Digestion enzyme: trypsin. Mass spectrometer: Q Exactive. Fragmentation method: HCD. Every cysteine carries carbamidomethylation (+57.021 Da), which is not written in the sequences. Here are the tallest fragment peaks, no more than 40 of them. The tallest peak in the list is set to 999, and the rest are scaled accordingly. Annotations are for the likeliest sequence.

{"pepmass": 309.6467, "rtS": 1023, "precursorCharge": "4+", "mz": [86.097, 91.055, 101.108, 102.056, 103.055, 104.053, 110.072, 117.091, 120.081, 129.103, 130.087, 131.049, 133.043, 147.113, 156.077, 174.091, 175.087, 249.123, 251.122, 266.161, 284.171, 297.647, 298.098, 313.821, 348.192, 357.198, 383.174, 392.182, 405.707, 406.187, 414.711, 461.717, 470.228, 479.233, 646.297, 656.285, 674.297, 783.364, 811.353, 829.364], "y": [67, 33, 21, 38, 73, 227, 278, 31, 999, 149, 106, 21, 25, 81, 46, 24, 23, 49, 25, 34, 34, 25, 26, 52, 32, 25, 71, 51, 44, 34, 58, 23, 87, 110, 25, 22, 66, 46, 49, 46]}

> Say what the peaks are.
imm. L/I 86.10 | imm. K 101.11 | imm. E 102.06 | imm. M 104.05 | imm. H 110.07 | imm. F 120.08 | y1-H2O 129.10 | y1-NH3 130.09 | imm. C(cam) 133.04 | y1 147.11 | a2 251.12 | y2-H2O 266.16 | y2 284.17 | internal CH 298.10 | y5++ 357.20 | y6-H2O++ 405.71 | y6++ 414.71 | y7-H2O++ 470.23 | y7++ 479.23

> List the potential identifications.
MFEDRLCHK [0.99]

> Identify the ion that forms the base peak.
For m/z 120.081, the assignment is imm. F: the immonium ion of phenylalanine.

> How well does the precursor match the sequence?
The m/z should be 309.6470 in theory, so the error is -0.8 ppm.

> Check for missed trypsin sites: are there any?
The missed-cleavage count is 1, with no cut after R5.